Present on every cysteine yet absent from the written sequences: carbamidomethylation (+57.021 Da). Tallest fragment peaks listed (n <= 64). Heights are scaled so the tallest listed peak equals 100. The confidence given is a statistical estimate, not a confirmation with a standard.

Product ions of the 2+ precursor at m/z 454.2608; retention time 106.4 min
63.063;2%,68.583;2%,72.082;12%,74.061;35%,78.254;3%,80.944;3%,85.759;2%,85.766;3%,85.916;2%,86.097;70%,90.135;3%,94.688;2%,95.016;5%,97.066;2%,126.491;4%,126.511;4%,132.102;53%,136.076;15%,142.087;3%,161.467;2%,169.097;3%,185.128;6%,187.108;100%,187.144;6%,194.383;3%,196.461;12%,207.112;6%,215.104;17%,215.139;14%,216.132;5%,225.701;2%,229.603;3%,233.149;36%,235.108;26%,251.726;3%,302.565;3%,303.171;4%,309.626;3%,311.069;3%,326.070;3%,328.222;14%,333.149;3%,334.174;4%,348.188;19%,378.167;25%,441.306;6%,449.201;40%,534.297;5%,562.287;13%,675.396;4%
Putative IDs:
  DVYALLTL - 99%
Modified residues: none | Chemical formula: C43H70N8O13 | Calculated monoisotopic mass: 906.5062 Da | Mass error: +0.9 ppm | Explained intensity: 80% | Bond coverage: 6 of 7 | Measured neutral mass: 906.507 Da | Peptide ends: one end was not made by the enzyme | Residues whose order the peaks leave open: D1-V2
Peak labels:
72.082: Imm-V
74.061: Imm-T
86.097: Imm-L/I
132.102: y1+
136.076: Imm-Y
185.128: internal AL
187.108: a2+
207.112: internal YA-CO
215.104: b2+
215.139: y2-H2O+
233.149: y2+
235.108: internal YA
328.222: y3-H2O+
334.174: internal VYA
378.167: b3+
441.306: y4-H2O+
449.201: b4+
562.287: b5+
675.396: y6-H2O+

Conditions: Sample species: Sordaria macrospora. Experimental condition: strain: R19027 (wild type); genotype: wild type; genome: PRJNA391581; material: mycelium; time: 7 days; medium: BMM liquid medium; method: trypsin digestion, pH 8. enzyme=trypsin.